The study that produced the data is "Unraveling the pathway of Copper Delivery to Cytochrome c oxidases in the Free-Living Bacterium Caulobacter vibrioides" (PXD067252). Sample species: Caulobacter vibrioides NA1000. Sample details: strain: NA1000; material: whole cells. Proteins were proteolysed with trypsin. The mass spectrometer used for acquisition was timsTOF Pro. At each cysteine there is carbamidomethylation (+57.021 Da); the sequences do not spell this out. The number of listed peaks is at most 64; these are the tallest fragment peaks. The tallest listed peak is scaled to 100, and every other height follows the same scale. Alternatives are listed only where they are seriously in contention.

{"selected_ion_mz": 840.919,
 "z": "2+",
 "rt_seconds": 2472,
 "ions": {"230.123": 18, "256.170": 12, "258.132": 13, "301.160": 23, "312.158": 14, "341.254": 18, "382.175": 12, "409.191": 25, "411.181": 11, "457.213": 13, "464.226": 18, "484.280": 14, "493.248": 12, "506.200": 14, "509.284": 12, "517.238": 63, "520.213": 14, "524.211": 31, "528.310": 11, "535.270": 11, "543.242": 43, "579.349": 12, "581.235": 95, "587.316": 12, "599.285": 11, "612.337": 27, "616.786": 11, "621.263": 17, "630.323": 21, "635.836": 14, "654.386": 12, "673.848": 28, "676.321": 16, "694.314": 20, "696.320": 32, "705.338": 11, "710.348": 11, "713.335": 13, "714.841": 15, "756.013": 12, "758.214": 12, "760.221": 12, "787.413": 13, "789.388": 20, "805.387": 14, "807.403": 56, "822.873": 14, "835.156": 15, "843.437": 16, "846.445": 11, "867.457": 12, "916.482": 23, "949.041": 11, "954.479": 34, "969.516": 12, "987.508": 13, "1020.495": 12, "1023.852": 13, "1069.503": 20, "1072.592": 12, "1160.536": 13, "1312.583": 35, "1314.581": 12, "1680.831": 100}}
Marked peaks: 409.191 (y3 +SM[Oxidation]R), 524.211 (y4 +D), 581.235 (y5 +G), 694.314 (y6 +L), 807.403 (y7 +L), 954.479 (y8 +F), 1069.503 (y9 +D), 599.285 (y10²⁺ +Q), 1312.583 (y11 +D), 713.335 (y12²⁺ +L), 256.170 (b3 +LAA), 484.280 (b5 +LD), 612.337 (b6 +Q), 987.508 (b9 +DFL), 506.200 (y4-H2O), 517.238 (y5-CH4SO), 630.323 (y6-CH4SO), 676.321 (y6-H2O), 789.388 (y7-H2O), 710.348 (b7-NH3), 969.516 (b9-H2O), 1680.831 (prec)
Interpretation: LAALDQDFLLGDSM[Oxidation]R
Chance of being right: 99%
Mods: oxidation on M14; Molecular formula: C72H117N19O25S; Intensity explained: 51%; Bond coverage: 10 of 14; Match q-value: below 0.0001; Protein match: Cytokinin riboside 5'-monophosphate phosphoribohydrolase (CCNA_00853, A0A0H3C6P1); Location: 18-32; Protein's organism: Caulobacter vibrioides